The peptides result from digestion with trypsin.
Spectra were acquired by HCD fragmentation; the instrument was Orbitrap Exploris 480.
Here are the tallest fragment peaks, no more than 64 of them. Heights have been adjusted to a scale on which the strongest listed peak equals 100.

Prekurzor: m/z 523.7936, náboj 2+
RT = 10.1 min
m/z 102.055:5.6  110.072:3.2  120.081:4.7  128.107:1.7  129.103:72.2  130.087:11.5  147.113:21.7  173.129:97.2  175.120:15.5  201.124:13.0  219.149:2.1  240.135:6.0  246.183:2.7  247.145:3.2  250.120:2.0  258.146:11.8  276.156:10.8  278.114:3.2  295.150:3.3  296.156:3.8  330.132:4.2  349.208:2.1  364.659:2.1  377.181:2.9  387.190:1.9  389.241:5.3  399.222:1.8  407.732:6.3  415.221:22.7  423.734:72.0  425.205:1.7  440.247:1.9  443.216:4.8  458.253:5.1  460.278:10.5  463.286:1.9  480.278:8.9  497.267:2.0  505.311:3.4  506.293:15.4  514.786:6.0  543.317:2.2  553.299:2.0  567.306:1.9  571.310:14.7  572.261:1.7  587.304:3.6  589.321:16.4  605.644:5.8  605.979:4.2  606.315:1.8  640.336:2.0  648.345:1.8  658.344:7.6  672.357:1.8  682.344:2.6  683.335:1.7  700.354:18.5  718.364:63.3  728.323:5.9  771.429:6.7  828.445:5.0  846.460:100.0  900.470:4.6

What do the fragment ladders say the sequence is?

The precursor ion (m/z 523.7936, charge 2+) has a neutral mass of 1045.573 Da.

y ladder (C-terminus first), start = water + proton (19.018):
y1 147.113: +128.095 = K
y2 276.156: +129.043 = E
y3 389.241: +113.085 = L/I
y4 460.278: +71.037 = A
y5 589.321: +129.043 = E
y6 718.364: +129.043 = E
y7 846.460: +128.096 = K
From the final y ion to the full peptide (MH+): 200.12 = a mass that would fit L/I + S, or T + V

From a start of one proton (1.007), the b ions read from the N-terminal end:
b2 201.124: +200.117 = a mass that would fit L/I + S, or T + V
b(n) 587.304: +386.180 = a gap, left open
b(n) 658.344: +71.040 = A
b(n) 771.429: +113.085 = L/I
b(n) 900.470: +129.041 = E
The gap from the last b ion to the whole peptide (MH+, less water) is 128.10, which corresponds to K

What the steps support is [200.117]KEEALEK; they leave the rest open. I and L are not distinguished.

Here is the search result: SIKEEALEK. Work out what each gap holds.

200.117: SI, 200.116 by calculation
Its calculated mass is 1045.566 Da, and the precursor gives 1045.573.

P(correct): 99%
Peaks accounted for: 102.055 is immonium E; 129.103 is y1-H2O+; 130.087 is y1-NH3+; 147.113 is y1+; 173.129 is a2+; 201.124 is b2+; 258.146 is y2-H2O+; 276.156 is y2+; 330.132 is internal EEA; 387.190 is internal KEE; 389.241 is y3+; 415.221 is y7-NH3++; 423.734 is y7++; 443.216 is internal EEAL; 460.278 is y4+; 480.278 is y8++; 514.786 is precursor-H2O++; 571.310 is y5-H2O+; 587.304 is b5+; 589.321 is y5+; 640.336 is b6-H2O+; 658.344 is b6+; 700.354 is y6-H2O+; 718.364 is y6+; 771.429 is b7+; 828.445 is y7-H2O+; 846.460 is y7+; 900.470 is b8+